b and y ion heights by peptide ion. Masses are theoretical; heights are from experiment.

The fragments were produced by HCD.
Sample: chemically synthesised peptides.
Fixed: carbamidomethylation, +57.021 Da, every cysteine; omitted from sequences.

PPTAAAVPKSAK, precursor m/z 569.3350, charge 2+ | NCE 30
    520.8086:100% "y_11++"
    608.3402:58% "b_7"
    530.3297:56% "y_5"
    943.5571:36% "y_10"
    1040.6099:34% "y_11"
    147.1128:34% "y_1"
    842.5094:31% "y_9"
    305.1819:28% "y_3"
    771.4723:26% "y_8"
    700.4352:19% "y_7"
    509.2718:18% "b_6"
    496.2822:16% "b_11++"
    438.2347:14% "b_5"
    629.3981:14% "y_6"
    218.1499:12% "y_2"
    472.2822:12% "y_10++"
    195.1128:12% "b_2"
    367.1976:9% "b_4"
    296.1605:8% "b_3"
    991.5571:5% "b_11"
    386.2398:4% "y_8++"
    833.4880:3% "b_9"
    421.7584:3% "y_9++"

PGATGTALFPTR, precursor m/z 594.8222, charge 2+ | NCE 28
    226.1186:100% "b_3"
    862.4781:95% "y_8"
    373.2194:87% "y_3"
    520.2878:81% "y_4"
    1091.5844:74% "y_11"
    963.5258:72% "y_9"
    704.4090:60% "y_6"
    155.0815:59% "b_2"
    633.3719:51% "y_5"
    805.4567:45% "y_7"
    327.1663:45% "b_4"
    1034.5629:35% "y_10"
    669.3566:32% "b_8"
    175.1190:28% "y_1"
    816.4250:20% "b_9"
    485.2354:18% "b_6"
    556.2725:13% "b_7"
    913.4778:11% "b_10"
    384.1878:9% "b_5"

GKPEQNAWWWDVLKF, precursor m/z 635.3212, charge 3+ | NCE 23
    166.0863:100% "y_1"
    807.4399:70% "y_6"
    993.5193:55% "y_7"
    186.1237:45% "b_2"
    621.3607:45% "y_5"
    294.1812:40% "y_2"
    911.4370:38% "b_8"
    725.3577:30% "b_7"
    497.2633:24% "y_7++"
    456.2221:21% "b_8++"
    506.3337:20% "y_4"
    869.9387:19% "b_14++"
    805.8912:19% "b_13++"
    404.2236:19% "y_6++"
    407.2653:18% "y_3"
    1097.5164:17% "b_9"
    549.2618:14% "b_9++"
    590.3029:14% "y_8++"
    859.9199:12% "y_13++"
    699.8149:11% "b_11++"
    749.3491:10% "b_12++"
    363.1825:10% "b_7++"
    1179.5986:9% "y_8"
    642.3015:5% "b_10++"
    1610.7750:5% "b_13"

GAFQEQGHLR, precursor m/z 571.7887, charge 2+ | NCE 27
    507.7594:100% "y_8++"
    739.3846:81% "y_6"
    610.3420:48% "y_5"
    867.4431:45% "y_7"
    276.1343:45% "b_3"
    482.2834:44% "y_4"
    434.2252:22% "y_7++"
    175.1190:18% "y_1"
    288.2030:17% "y_2"
    543.2780:13% "y_9++"
    533.2354:11% "b_5"
    1014.5115:11% "y_8"
    968.4584:9% "b_9"
    855.3744:9% "b_8"
    425.2619:8% "y_3"
    404.1928:8% "b_4"
    129.0659:5% "b_2"
    661.2940:4% "b_6"
    718.3155:2% "b_7"
    370.1959:1% "y_6++"

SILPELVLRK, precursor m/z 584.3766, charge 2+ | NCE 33
    854.5458:100% "y_7"
    427.7766:90% "y_7++"
    201.1234:61% "b_2"
    484.3186:30% "y_8++"
    628.4504:14% "y_5"
    967.6299:14% "y_8"
    757.4930:9% "y_6"
    314.2074:9% "b_3"
    515.3664:7% "y_4"
    147.1128:5% "y_1"
    416.2980:4% "y_3"
    303.2139:2% "y_2"
    411.2602:1% "b_4"
    379.2502:1% "y_6++"
    1021.6404:1% "b_9"
    540.3028:1% "b_5"
    540.8606:1% "y_9++"